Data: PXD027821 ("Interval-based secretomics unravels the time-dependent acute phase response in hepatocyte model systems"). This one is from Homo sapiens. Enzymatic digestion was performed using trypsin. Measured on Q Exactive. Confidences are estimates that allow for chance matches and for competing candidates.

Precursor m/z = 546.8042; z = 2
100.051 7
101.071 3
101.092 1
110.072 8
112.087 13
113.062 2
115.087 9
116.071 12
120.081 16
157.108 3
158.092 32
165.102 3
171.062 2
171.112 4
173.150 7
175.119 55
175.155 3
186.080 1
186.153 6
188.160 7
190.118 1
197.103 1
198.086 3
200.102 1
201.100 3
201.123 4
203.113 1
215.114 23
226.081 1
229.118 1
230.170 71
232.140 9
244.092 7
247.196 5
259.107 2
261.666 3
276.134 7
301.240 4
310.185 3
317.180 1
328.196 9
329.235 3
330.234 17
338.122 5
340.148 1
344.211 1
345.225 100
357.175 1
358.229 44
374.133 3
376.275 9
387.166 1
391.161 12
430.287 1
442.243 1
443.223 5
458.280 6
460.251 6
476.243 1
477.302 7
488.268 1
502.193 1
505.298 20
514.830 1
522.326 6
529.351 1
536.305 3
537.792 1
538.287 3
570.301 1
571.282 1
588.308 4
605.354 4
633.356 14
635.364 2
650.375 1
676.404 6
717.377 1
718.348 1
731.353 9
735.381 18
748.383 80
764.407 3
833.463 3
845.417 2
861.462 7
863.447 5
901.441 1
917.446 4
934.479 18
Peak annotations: 175.119: y1 +R | 232.140: y2 +G | 345.225: y3 +L | 460.251: y4 +D | 588.308: y5 +Q | 735.381: y6 +F | 358.229: b1 +(tmt)-Q | 505.298: b2 +F | 633.356: b3 +Q | 748.383: b4 +D | 861.462: b5 +L | 157.108: y1-H2O | 158.092: y1-NH3 | 215.114: y2-NH3 | 328.196: y3-NH3 | 442.243: y4-H2O | 443.223: y4-NH3 | 570.301: y5-H2O | 571.282: y5-NH3 | 718.348: y6-NH3 | 488.268: b2-NH3 | 731.353: b4-NH3 | 330.234: a1 | 477.302: a2 | 538.287: precursor-NH3^2+ | 171.112: LG internal | 201.123: DL-CO internal | 229.118: DL internal | 244.092: QD internal | 276.134: FQ internal | 357.175: QDL internal | 391.161: FQD internal | 101.071: Q immonium | 112.087: R-NH3 immonium | 120.081: F immonium | 230.170: intact tag
Potential peptides:
#1 (tmt)-QFQDLGR - very strong, 99%
Monoisotopic mass: 1091.5926 Da
Intensity explained: 76%
Bonds covered: 6 of 6
Protein: Probable ATP-dependent RNA helicase DDX23 (DDX23, Q9BUQ8)
Measured neutral mass: 1091.594 Da
Stretches of unproven order: none